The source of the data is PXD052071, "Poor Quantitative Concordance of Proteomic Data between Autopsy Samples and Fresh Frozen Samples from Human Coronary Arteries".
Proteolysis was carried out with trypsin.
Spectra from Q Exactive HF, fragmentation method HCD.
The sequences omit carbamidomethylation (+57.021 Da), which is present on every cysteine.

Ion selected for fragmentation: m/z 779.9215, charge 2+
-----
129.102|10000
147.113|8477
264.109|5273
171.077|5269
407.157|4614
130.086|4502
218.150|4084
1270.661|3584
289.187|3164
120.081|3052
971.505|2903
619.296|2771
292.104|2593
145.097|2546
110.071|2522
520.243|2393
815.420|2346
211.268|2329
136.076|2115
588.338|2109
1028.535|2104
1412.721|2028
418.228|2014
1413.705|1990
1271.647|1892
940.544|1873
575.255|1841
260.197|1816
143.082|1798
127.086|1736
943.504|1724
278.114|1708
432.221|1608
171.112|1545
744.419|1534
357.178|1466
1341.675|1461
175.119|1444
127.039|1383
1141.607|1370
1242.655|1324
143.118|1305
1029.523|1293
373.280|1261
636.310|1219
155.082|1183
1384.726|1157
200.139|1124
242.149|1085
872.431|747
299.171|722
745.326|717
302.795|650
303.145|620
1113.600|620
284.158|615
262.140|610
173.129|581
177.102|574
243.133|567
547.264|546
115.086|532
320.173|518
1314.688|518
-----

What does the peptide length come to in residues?
15 amino acid residues.

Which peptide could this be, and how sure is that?
YRGNQPVGVGLEAAK
Match probability: 0.99

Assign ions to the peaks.
y1 at 147.113; y2 at 218.150; y3 at 289.187; y4 at 418.228; y6 at 588.338; y8 at 744.419; y10 at 940.544; b2 at 320.173; b5 at 619.296; b7 at 815.420; b8 at 872.431; b9 at 971.505; b10 at 1028.535; b11 at 1141.607; b12 at 1270.661; b13 at 1341.675; b14 at 1412.721; y1-H2O at 129.102; y1-NH3 at 130.086; y2-H2O at 200.139; b2-NH3 at 303.145; a12 at 1242.655; a14 at 1384.726; imm(Y) at 136.076

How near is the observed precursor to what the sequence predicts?
Theoretical m/z 779.9204; mass error +1.4 ppm.

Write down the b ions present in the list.
b2, b5, b7, b8, b9, b10, b11, b12, b13 and b14.

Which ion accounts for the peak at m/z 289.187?
Peak m/z 289.187 -> y3: the last 3 residues (AAK), charge 1+.

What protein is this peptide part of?
Thrombospondin-2 (THBS2, P35442), residues 626 to 640.